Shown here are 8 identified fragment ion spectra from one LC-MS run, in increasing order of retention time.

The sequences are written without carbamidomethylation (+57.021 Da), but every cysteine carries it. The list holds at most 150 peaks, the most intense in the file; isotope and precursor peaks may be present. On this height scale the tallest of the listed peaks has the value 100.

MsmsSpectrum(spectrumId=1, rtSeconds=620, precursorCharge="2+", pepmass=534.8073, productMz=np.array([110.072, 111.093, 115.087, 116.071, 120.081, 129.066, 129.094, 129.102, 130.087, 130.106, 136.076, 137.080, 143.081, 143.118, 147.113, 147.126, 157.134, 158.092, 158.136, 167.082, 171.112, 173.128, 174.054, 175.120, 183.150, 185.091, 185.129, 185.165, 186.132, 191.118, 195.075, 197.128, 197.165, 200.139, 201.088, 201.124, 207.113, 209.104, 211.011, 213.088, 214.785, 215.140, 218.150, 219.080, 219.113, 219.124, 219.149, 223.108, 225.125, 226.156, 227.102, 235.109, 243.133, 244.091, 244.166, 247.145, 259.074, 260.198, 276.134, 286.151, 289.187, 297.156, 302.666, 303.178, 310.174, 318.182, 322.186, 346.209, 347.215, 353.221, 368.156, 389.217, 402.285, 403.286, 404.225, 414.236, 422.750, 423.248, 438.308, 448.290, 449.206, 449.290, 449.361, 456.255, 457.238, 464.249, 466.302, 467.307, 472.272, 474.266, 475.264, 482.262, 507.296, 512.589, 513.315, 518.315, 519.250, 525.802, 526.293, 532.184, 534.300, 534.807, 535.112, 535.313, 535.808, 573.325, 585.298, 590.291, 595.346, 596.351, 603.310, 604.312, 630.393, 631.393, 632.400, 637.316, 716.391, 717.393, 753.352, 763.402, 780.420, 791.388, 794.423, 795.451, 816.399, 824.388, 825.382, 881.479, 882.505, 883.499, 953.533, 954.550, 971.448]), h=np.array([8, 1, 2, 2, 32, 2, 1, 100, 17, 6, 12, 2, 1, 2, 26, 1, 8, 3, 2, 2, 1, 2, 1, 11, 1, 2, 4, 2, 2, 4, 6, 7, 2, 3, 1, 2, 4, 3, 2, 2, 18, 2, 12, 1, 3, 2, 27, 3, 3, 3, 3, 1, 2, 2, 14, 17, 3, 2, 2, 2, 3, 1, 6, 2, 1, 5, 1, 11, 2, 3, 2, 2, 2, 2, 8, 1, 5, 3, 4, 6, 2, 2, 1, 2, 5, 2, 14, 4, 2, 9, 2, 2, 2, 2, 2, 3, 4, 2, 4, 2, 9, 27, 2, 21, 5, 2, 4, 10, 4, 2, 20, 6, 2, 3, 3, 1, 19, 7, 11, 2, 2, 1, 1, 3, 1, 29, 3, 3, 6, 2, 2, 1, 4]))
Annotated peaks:
147.113  y1+ +K
218.150  y2+ +A
289.187  y3+ +A
346.209  y4+ +G
474.266  y5+ +Q
603.310  y6+ +E
716.391  y7+ +L
422.750  y8++ +K
225.125  b2+ +(-17.03)-QL
353.221  b3+ +K
466.302  b4+ +L
595.346  b5+ +E
780.420  b7+ +QG
129.102  y1-H2O+
130.087  y1-NH3+
200.139  y2-H2O+
201.124  y2-NH3+
457.238  y5-NH3+
585.298  y6-H2O+
414.236  y8-NH3++
207.113  b2-H2O+
448.290  b4-H2O+
763.402  b7-NH3+
197.128  a2+
438.308  a4+
525.802  parent-H2O++
526.293  parent-NH3++
534.807  parent++
130.106  y1-H2O+ isotope
347.215  y4+ isotope
423.248  y8++ isotope
449.290  b4-H2O+ isotope
467.307  b4+ isotope
535.313  parent++ isotope
596.351  b5+ isotope
604.312  y6+ isotope
717.393  y7+ isotope
Best candidate: (-17.03)-QLKLEQGAAK
Confidence: confident

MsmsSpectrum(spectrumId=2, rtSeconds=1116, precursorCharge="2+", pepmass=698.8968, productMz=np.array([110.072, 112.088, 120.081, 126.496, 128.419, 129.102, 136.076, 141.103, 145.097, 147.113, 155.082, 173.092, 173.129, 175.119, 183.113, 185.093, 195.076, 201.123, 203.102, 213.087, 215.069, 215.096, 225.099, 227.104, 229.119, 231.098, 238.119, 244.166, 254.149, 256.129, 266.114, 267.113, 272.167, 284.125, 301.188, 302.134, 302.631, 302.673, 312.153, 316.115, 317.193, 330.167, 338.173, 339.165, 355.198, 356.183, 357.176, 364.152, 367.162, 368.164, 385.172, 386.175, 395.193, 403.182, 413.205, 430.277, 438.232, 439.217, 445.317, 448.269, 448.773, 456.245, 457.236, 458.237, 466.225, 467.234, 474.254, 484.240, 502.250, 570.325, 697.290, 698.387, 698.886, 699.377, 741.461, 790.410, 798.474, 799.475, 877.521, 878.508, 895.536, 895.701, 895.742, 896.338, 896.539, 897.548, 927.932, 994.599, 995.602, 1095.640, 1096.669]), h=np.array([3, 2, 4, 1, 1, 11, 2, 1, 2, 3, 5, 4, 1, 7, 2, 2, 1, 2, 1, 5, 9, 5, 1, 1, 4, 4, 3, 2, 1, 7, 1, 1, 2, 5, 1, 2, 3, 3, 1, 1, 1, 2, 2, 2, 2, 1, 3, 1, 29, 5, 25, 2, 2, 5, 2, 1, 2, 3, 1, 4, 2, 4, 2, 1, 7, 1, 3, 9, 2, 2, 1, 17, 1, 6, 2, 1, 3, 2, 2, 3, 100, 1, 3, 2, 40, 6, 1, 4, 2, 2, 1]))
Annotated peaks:
175.119  y1+ +R
317.193  y3+ +AA
430.277  y4+ +I
741.461  y7+ +PTI
798.474  y8+ +G
895.536  y9+ +P
448.269  y9++
994.599  y10+ +V
231.098  b2+ +ET
302.134  b3+ +A
403.182  b4+ +T
502.250  b5+ +V
877.521  y9-H2O+
878.508  y9-NH3+
213.087  b2-H2O+
284.125  b3-H2O+
385.172  b4-H2O+
484.240  b5-H2O+
203.102  a2+
474.254  a5+
145.097  int. TA-CO
155.082  int. PG
173.092  int. TA
173.129  int. TV-CO
183.113  int. TV-H2O
201.123  int. TV
238.119  int. GPT-H2O
254.149  int. VPG
256.129  int. GPT
355.198  int. TVPG
112.088  imm. R-NH3
386.175  b4-H2O+ isotope
448.773  y9++ isotope
799.475  y8+ isotope
995.602  y10+ isotope
Best candidate: ETATVPGPTIIAAR
Confidence: confident

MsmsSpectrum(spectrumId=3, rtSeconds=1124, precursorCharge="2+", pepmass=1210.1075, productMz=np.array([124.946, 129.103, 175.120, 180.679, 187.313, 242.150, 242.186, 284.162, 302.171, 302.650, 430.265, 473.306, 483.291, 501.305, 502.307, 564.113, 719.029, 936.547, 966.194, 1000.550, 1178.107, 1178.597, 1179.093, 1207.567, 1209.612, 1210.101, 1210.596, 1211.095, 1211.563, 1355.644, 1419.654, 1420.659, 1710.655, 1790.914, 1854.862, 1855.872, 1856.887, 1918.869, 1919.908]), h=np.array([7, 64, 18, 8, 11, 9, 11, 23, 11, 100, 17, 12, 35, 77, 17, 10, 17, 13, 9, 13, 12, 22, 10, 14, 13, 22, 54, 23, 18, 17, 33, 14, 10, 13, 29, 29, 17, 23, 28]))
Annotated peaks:
175.120  y1+ +R
1207.567  y9+
1419.654  y11+ +PD
1918.869  y16+
302.171  b3+ +STI
430.265  b4+ +K
501.305  b5+ +A
1000.550  b10+
284.162  b3-H2O+
483.291  b5-H2O+
936.547  b10-CH4SO+
473.306  a5+
1178.107  parent-CH4SO++
1210.101  parent++
502.307  b5+ isotope
1210.596  parent++ isotope
1211.095  parent++ 2nd isotope
1420.659  y11+ isotope
Best candidate: STIKAPLM(+15.99)AAPDWEEKEM(+15.99)ALR
Confidence: fairly confident

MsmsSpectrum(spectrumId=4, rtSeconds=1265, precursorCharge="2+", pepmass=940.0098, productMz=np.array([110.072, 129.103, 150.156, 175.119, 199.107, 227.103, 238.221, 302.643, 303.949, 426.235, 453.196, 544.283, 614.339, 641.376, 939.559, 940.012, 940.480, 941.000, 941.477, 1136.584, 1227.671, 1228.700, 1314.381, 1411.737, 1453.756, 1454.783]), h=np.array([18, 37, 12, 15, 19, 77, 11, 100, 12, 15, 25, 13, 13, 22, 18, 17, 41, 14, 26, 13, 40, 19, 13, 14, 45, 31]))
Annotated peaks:
175.119  y1+ +R
641.376  y6+
1227.671  y11+
614.339  y11++
1453.756  y13+ +PE
426.235  b4+
453.196  int. PEPE
Best candidate: KAPEPEPTFQILANPAR
Confidence: fairly confident

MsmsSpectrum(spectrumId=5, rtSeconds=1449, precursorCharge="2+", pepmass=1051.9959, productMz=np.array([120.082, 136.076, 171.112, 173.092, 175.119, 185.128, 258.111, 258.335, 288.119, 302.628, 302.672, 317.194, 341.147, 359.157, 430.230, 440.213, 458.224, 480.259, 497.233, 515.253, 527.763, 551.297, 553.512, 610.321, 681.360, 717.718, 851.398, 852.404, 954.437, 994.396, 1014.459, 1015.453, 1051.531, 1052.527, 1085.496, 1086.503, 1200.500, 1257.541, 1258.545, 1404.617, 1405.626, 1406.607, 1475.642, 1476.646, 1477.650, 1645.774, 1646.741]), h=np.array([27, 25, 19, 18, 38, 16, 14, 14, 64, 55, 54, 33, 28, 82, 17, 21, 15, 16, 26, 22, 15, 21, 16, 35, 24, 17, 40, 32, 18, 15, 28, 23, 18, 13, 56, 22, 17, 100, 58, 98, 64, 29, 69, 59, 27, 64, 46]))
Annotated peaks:
175.119  y1+ +R
317.194  y3+ +AA
480.259  y4+ +Y
551.297  y5+ +A
851.398  y8+ +GNE
1014.459  y9+ +Y
1085.496  y10+ +A
1257.541  y12+ +GD
1404.617  y13+ +F
1475.642  y14+ +A
1645.774  y16+ +GL
173.092  b2+ +TA
288.119  b3+ +D
359.157  b4+ +A
458.224  b5+ +V
515.253  b6+ +G
341.147  b4-H2O+
440.213  b5-H2O+
497.233  b6-H2O+
610.321  b7-H2O+
681.360  b8-H2O+
1406.607  b15-NH3+
430.230  a5+
171.112  int. AV
185.128  int. LA
258.111  int. ADA
120.082  imm. F
136.076  imm. Y
852.404  y8+ isotope
1086.503  y10+ isotope
1258.545  y12+ isotope
1405.626  y13+ isotope
1476.646  y14+ isotope
1477.650  y14+ 2nd isotope
Best candidate: TADAVGLAFGDAYGNEAYAAR
Confidence: confident

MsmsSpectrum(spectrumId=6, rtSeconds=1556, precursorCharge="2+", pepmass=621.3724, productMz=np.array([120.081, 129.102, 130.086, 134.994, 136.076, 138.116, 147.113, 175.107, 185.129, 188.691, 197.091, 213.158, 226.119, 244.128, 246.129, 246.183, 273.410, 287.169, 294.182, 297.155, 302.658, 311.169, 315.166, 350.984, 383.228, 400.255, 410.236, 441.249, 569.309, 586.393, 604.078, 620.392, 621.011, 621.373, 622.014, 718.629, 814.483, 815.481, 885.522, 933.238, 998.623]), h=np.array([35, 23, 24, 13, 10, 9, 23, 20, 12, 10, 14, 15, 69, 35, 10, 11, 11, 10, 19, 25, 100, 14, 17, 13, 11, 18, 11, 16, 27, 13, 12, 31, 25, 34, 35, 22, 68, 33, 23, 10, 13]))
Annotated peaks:
147.113  y1+ +K
246.183  y2+ +V
586.393  y6+
814.483  y8+ +PM
885.522  y9+ +A
244.128  b3+ +GSV
129.102  y1-H2O+
130.086  y1-NH3+
226.119  b3-H2O+
410.236  b5-H2O+
569.309  int. PMAGLV
815.481  y8+ isotope
Best candidate: GSVLAPMAGLVVK
Confidence: confident

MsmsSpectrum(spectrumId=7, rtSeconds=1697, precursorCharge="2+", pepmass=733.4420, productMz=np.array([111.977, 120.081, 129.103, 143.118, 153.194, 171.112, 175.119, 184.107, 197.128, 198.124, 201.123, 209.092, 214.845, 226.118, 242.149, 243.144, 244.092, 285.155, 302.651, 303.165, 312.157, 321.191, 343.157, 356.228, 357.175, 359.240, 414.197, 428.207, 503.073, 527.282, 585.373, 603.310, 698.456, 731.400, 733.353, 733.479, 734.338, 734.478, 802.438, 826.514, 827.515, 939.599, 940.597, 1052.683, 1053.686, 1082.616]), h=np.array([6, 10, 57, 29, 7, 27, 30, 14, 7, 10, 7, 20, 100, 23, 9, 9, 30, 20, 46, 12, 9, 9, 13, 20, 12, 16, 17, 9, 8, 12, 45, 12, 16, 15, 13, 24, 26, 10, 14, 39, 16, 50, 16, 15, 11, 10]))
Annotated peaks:
175.119  y1+ +R
585.373  y5+
698.456  y6+ +I
826.514  y7+ +Q
939.599  y8+ +I
1052.683  y9+ +I
171.112  b2+ +AV
414.197  b4+ +DQ
527.282  b5+ +I
143.118  a2+
357.175  int. DQI
827.515  y7+ isotope
940.597  y8+ isotope
1053.686  y9+ isotope
Best candidate: AVDQIIQIPTVLR
Confidence: confident

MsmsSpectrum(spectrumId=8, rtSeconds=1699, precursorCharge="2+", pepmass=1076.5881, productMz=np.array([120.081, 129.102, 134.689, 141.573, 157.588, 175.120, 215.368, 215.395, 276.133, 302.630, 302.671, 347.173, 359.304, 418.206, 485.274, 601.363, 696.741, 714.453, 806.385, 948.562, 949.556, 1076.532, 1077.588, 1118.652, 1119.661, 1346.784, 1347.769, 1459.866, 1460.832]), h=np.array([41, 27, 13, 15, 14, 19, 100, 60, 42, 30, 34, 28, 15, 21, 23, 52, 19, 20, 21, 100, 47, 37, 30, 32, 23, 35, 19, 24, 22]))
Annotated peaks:
601.363  y5+
714.453  y6+ +I
948.562  y8+ +PH
1118.652  y10+ +GL
1346.784  y12+ +DL
1459.866  y13+ +I
276.133  b3+ +GAF
347.173  b4+ +A
418.206  b5+ +A
806.385  b8+ +QM(+15.99)I
129.102  y1-H2O+
485.274  y4-NH3+
120.081  imm. F
1119.661  y10+ isotope
Best candidate: GAFAAQM(+15.99)IDLGLPHIVQNLK
Confidence: fairly confident

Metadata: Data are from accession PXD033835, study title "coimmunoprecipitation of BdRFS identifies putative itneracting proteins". Source species: Brachypodium distachyon. Co-IP eluates run briefly on 12.5% SDS-PAGE, excised as single band, reduced, alkylated, in-gel trypsin digested; nanoLC on C18 PepMap 25 cm, 30 min gradient; Q Exactive HF-X top-15 DDA with HCD. Recorded for this sample: material: leaf; health: healthy; extract: co-immunoprecipitation eluate, in-gel trypsin digest. Cleaved with trypsin. Fragmented using HCD.